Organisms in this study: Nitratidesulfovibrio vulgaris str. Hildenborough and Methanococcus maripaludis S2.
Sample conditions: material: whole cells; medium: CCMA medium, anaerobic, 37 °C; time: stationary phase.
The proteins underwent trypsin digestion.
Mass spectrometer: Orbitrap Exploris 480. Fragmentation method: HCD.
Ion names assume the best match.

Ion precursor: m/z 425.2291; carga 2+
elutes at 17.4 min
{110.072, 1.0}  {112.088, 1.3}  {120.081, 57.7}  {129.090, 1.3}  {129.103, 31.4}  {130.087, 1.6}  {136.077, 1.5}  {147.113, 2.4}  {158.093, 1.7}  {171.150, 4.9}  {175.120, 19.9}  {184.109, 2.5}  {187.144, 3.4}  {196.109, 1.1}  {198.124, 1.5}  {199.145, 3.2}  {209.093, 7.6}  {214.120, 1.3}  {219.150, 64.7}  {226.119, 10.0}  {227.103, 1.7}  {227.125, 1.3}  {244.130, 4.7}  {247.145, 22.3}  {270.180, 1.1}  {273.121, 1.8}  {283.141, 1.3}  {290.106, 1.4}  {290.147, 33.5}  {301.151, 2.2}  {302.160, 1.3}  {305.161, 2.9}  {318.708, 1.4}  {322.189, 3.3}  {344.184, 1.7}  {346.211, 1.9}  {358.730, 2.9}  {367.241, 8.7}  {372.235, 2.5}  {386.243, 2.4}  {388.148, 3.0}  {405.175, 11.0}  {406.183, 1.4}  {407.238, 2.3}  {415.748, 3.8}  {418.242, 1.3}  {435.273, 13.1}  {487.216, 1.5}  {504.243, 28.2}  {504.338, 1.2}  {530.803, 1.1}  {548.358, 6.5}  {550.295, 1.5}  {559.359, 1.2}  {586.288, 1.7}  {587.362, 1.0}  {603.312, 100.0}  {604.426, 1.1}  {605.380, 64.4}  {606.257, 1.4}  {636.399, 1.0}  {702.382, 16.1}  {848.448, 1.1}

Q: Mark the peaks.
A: 112.088 is immonium R-17; 120.081 is immonium F; 158.093 is y1-17; 171.150 is VV-28 internal; 175.120 is y1; 199.145 is VV internal; 219.150 is a2; 247.145 is b2; 273.121 is y2-17; 290.147 is y2; 302.160 is y5(2+); 346.211 is b3; 388.148 is y3-17; 405.175 is y3; 487.216 is y4-17; 504.243 is y4; 586.288 is y5-17; 603.312 is y5; 702.382 is y6

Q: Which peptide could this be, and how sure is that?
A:
* FVVVDDR | 0.99
Further peaks fit a co-eluting peptide: DKGIIFR (2+), giving 244.130 is b2; 301.151 is b3; 322.189 is y2; 435.273 is y3; 548.358 is y4; 605.380 is y5